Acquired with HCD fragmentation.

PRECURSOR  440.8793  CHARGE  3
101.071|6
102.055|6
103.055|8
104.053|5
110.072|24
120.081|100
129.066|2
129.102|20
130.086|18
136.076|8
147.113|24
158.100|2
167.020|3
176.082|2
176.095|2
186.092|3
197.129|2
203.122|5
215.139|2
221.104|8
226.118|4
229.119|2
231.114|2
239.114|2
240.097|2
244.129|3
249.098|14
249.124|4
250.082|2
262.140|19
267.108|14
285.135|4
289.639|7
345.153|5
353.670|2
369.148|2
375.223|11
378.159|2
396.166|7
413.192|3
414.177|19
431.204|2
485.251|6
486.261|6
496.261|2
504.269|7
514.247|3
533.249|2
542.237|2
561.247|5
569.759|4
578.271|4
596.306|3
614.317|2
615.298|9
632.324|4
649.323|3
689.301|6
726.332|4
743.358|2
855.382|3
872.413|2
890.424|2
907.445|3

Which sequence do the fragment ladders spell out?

Precursor m/z 440.8793 at 3+ works out to 1319.616 Da neutral mass.

Here is the y series, read from the C-terminus and starting from water plus a proton (19.018):
y1 147.113: +128.095 = K
y2 262.140: +115.027 = D
y3 375.223: +113.083 = L/I
y4 504.269: +129.046 = E
y5 632.324: +128.055 = Q
y7 907.445: +275.121 = a gap that could be F + Q, or K + M(+15.99)
MH+ minus the last y ion: 413.18 = a gap that this step does not resolve

b ions, from the N-terminus, starting at a proton (1.007):
b? 414.177: +413.170 = a gap that this step does not resolve
b? 561.247: +147.070 = F
b? 689.301: +128.054 = Q

Putting the steps together: [gap 413.170]FQQELDK. This is not a full sequence. Read L as L or I.

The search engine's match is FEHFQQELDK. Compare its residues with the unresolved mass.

The gap of 413.170 is FEH, calculated 413.170.
Whole peptide: calculated 1319.615 Da, measured 1319.616.

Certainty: high, 99%
Peak labels: Imm-Q = 101.07 | Imm-E = 102.06 | Imm-H = 110.07 | Imm-F = 120.08 | y(1)-H2O = 129.10 | y(1)-NH3 = 130.09 | y(1) = 147.11 | int LD = 229.12 | int EH-CO = 239.11 | y(2)-H2O = 244.13 | int EH-H2O = 249.10 | a(2) = 249.12 | y(2) = 262.14 | int EH = 267.11 | int HF = 285.14 | b(5)++ = 345.15 | y(3) = 375.22 | b(3)-H2O = 396.17 | int HFQ = 413.19 | b(3) = 414.18 | y(4)-H2O = 486.26 | y(4) = 504.27 | y(8)-NH3++ = 514.25 | a(4) = 533.25 | int EHFQ = 542.24 | b(4) = 561.25 | y(9)-H2O++ = 578.27 | y(5)-H2O = 614.32 | y(5)-NH3 = 615.30 | y(5) = 632.32 | b(5) = 689.30 | y(6)-NH3 = 743.36 | y(7)-NH3 = 890.42 | y(7) = 907.45